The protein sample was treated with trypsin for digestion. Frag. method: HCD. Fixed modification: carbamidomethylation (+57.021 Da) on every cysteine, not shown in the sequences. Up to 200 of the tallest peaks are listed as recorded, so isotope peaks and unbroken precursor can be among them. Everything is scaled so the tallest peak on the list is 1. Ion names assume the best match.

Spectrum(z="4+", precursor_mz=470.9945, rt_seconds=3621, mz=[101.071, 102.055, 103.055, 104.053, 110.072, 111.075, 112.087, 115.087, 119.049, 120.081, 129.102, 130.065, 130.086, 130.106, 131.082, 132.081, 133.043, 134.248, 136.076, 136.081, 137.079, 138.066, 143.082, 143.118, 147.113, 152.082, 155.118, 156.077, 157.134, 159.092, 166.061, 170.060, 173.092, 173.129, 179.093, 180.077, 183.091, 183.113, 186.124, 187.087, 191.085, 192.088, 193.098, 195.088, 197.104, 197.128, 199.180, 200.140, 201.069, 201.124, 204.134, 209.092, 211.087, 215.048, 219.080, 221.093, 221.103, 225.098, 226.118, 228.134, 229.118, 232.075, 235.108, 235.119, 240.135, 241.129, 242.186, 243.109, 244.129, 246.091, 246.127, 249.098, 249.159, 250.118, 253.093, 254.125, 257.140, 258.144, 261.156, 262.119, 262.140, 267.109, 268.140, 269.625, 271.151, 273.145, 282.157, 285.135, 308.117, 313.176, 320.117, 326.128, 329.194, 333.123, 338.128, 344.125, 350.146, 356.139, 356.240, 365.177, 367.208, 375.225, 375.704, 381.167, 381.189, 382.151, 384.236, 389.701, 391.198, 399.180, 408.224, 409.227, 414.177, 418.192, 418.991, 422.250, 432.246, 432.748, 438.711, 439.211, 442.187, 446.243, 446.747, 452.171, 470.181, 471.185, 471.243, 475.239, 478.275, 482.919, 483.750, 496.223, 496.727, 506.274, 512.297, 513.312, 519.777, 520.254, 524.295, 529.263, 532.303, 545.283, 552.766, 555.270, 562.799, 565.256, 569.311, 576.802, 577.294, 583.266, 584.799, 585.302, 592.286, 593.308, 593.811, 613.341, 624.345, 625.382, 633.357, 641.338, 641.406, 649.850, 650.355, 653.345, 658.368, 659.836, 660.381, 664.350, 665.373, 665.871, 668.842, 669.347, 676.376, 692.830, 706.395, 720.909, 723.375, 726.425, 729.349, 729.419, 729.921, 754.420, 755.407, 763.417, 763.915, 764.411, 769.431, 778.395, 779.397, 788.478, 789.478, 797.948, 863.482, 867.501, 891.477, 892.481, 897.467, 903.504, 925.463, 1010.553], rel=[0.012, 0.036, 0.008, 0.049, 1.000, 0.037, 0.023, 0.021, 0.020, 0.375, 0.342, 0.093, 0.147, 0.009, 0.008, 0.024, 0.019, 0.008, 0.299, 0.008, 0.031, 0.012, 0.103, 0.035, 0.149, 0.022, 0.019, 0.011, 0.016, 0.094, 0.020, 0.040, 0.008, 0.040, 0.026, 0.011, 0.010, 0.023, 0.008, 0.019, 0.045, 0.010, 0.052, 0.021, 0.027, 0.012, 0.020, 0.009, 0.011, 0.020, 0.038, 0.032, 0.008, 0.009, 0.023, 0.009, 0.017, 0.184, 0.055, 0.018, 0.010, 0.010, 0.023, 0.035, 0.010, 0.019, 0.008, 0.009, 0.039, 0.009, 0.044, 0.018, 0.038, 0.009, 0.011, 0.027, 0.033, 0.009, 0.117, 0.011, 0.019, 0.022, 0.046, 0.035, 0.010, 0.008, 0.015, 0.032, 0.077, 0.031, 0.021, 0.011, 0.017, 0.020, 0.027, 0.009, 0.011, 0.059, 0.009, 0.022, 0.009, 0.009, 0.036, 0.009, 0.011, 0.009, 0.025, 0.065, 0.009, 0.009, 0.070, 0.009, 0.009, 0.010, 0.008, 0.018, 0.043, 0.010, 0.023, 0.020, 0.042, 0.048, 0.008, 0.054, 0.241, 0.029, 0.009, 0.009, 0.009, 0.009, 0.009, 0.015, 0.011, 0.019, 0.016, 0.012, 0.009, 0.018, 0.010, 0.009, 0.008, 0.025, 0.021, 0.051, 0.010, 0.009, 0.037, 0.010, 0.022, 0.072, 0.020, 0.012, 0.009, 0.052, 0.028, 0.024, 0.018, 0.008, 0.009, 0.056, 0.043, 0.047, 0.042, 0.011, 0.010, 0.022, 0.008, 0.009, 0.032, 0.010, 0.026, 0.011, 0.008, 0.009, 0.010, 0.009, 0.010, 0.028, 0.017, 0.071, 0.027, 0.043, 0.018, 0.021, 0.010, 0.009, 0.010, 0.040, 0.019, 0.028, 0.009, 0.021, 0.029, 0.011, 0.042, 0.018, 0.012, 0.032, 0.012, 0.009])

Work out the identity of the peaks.
y1 = 147.113, y2 = 261.156, y2(2+) = 131.082, y3 = 408.224, y4 = 545.283, y4(2+) = 273.145, y9(2+) = 593.308, y10(2+) = 649.850, y11(2+) = 706.395, y12(2+) = 763.417, b2 = 225.098, b3 = 356.139, b5 = 583.266, b8(2+) = 483.750, b11(2+) = 668.842, y1-H2O = 129.102, y1-NH3 = 130.086, y2-NH3 = 244.129, y3-NH3 = 391.198, y9-NH3(2+) = 584.799, y10-NH3(2+) = 641.338, b3-H2O = 338.128, b4-H2O = 452.171, b5-H2O = 565.256, b8-NH3(2+) = 475.239, b11-H2O(2+) = 659.836, a2 = 197.104, a5 = 555.270, internal SM-CO = 191.085, internal NI-CO = 200.140, internal SM-H2O = 201.069, internal SM = 219.080, internal NI = 228.134, internal MN = 246.091, internal EH-H2O = 249.098, internal HF-CO = 257.140, internal FN = 262.119, internal EH = 267.109, internal NR = 271.151, internal HF = 285.135, internal SMN = 333.123, internal LNR = 384.236, internal HFN = 399.180, internal EHF = 414.177, internal NRIQ = 512.297, immonium Q = 101.071, immonium E = 102.055, immonium M = 104.053, immonium H = 110.072, immonium R-NH3 = 112.087, immonium F = 120.081, immonium H 13C = 111.075, y1-H2O 13C = 130.106, internal SM-CO 13C = 192.088, internal HF-CO 13C = 258.144, y3 13C = 409.227, y9-NH3(2+) 13C = 585.302, y9(2+) 13C = 593.811, y10(2+) 13C = 650.355, b11(2+) 13C = 669.347, y12(2+) 13C = 763.915, y12(2+) 13C2 = 764.411

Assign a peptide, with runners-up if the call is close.
HSMNILNRIQEHFNK, probability 0.99